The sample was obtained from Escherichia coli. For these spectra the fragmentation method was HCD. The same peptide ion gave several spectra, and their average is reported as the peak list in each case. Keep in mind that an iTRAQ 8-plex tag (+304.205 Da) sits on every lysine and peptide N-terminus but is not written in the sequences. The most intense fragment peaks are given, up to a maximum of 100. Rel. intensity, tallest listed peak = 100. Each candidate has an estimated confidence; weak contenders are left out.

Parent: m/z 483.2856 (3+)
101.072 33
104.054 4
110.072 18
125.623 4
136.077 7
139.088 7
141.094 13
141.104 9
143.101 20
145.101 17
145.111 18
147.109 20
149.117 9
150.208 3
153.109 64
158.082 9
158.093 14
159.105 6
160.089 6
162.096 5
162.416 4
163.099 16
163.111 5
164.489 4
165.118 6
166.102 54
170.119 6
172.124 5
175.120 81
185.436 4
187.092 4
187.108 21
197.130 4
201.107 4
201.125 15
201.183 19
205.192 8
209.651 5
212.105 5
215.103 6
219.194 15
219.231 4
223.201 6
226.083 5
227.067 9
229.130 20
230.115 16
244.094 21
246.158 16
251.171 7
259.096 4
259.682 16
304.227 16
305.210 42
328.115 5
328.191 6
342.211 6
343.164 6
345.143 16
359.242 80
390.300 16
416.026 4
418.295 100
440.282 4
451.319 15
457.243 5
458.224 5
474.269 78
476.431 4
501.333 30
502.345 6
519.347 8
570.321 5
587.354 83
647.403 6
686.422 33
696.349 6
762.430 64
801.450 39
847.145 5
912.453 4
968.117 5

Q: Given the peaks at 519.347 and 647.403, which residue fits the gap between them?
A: Here the gap is 128.056, a match for glutamine (Q) with its residue mass of 128.059.

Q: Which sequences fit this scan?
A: LTQDVLDIAR [very high]

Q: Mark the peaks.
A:
mz,ion
101.072,Q immonium
158.093,y1-NH3
175.120,y1
187.108,internal DV-CO
212.105,internal TQ-H2O
215.103,internal DV
229.130,y2-NH3
230.115,internal TQ
244.094,internal QD
246.158,y2
305.210,tag ion
328.191,internal DVL
342.211,y3-NH3
343.164,internal QDV
345.143,internal TQD
359.242,y3
390.300,a1
418.295,b1
457.243,y4-NH3
474.269,y4
501.333,b2-H2O
502.345,b2-H2O isotope
519.347,b2
587.354,y5
647.403,b3
686.422,y6
762.430,b4
801.450,y7

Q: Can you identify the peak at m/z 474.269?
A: m/z: 474.269 | Ion: y4 | Description: the last 4 residues (DIAR), charge 1+

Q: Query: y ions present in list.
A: y1, y2, y3, y4, y5, y6 and y7.